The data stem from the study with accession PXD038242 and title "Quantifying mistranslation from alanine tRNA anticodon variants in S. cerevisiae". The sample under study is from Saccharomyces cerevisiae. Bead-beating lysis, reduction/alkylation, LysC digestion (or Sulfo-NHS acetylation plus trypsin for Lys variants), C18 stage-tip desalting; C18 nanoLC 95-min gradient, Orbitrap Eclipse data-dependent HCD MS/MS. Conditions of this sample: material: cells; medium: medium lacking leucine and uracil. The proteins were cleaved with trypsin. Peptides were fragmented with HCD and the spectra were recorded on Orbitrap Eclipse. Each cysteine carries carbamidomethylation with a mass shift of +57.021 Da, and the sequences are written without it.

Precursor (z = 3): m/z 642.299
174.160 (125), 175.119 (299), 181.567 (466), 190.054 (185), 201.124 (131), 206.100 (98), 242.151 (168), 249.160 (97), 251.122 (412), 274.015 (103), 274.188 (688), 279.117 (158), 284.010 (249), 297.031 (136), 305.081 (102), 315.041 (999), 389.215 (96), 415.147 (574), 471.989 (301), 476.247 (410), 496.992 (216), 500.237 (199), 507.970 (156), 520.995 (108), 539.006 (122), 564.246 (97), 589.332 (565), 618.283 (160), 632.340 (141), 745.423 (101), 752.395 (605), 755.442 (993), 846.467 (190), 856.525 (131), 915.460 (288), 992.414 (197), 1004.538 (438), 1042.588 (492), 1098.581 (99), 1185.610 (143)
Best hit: FGQM[+15.9949]K[+42.0106]SDGTYYLSDVR
Probability correct: 85%
Alternative assignments: none
PTMs: oxidation on M4 and acetylation on K5
Formula: C84H125N21O29S
Monoisotopic mass: 1923.8673 Da
Protein: High-affinity glucose transporter HXT2 (HXT2, P23585)
Measured neutral mass: 1923.875 Da
Peaks accounted for:
174.160 125 unknown
175.119 299 y(1)
181.567 466 unknown
190.054 185 unknown
201.124 131 unknown
206.100 98 unknown
242.151 168 unknown
249.160 97 unknown
251.122 412 unknown
274.015 103 unknown
274.188 688 y(2)
279.117 158 unknown
284.010 249 unknown
297.031 136 unknown
305.081 102 unknown
315.041 999 unknown
389.215 96 y(3)
415.147 574 unknown
471.989 301 unknown
476.247 410 y(4)
496.992 216 unknown
500.237 199 unknown
507.970 156 unknown
520.995 108 unknown
539.006 122 unknown
564.246 97 unknown
589.332 565 y(5)
618.283 160 unknown
632.340 141 unknown
745.423 101 unknown
752.395 605 y(6)
755.442 993 unknown
846.467 190 unknown
856.525 131 unknown
915.460 288 y(7)
992.414 197 b(9)-H2O
1004.538 438 unknown
1042.588 492 unknown
1098.581 99 unknown
1185.610 143 unknown